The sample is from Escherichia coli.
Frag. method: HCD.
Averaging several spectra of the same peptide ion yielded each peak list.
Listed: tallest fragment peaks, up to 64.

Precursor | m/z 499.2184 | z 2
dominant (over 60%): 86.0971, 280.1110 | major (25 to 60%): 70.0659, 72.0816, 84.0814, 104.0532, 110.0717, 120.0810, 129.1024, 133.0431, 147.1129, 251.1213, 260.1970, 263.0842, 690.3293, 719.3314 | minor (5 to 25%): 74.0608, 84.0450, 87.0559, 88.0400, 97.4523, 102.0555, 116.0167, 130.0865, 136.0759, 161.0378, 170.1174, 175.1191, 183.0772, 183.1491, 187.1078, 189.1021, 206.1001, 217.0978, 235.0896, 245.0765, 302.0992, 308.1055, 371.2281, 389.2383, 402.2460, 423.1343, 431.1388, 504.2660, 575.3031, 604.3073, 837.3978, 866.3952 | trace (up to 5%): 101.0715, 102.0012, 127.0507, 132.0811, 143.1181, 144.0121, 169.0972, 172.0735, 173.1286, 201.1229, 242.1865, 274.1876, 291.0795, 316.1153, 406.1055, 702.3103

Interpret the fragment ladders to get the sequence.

A precursor at m/z 499.2184 with charge 2+ means a neutral mass of 996.422 Da.

In the y series, reading runs from the C-terminus and begins at water plus a proton (19.018):
y1 147.1129: +128.0951 = K
y2 260.1970: +113.0841 = L/I
y3 389.2383: +129.0413 = E
y4 504.2660: +115.0277 = D
y5 575.3031: +71.0371 = A
y6 690.3293: +115.0262 = D
y7 837.3978: +147.0685 = F
From the final y ion to the whole peptide (MH+): 160.03 = a gap consistent with C + G

Starting from a proton (1.007), the b series reads from the N-terminus:
b(n) 308.1055: +307.0982 = residues not identified by this step
b(n) 423.1343: +115.0288 = D

The steps fix [160.03]FDADELK, where a mass stands for residues that they leave open. Mass does not tell L from I, so L stands for either.

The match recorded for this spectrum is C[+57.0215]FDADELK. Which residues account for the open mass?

160.03 = C[+57.0215] (calculated 160.031)
The peptide's calculated mass is 996.422 Da.

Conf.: very strong
Peak annotations: 280.1110 [a2], 86.0971 [imm L/I], 120.0810 [imm F], 133.0431 [a1], 690.3293 [y6], 147.1129 [y1], 129.1024 [y1-18], 84.0814 [imm K-17], 260.1970 [y2], 130.0865 [y1-17], 575.3031 [y5], 837.3978 [y7], 431.1388 [int(DADE)], 102.0555 [imm E], 88.0400 [imm D], 423.1343 [b3], 84.0450 [imm E-18], 504.2660 [y4], 245.0765 [int(DE)], 371.2281 [y3-18], 302.0992 [int(DAD)], 389.2383 [y3], 308.1055 [b2], 242.1865 [y2-18], 316.1153 [int(ADE)]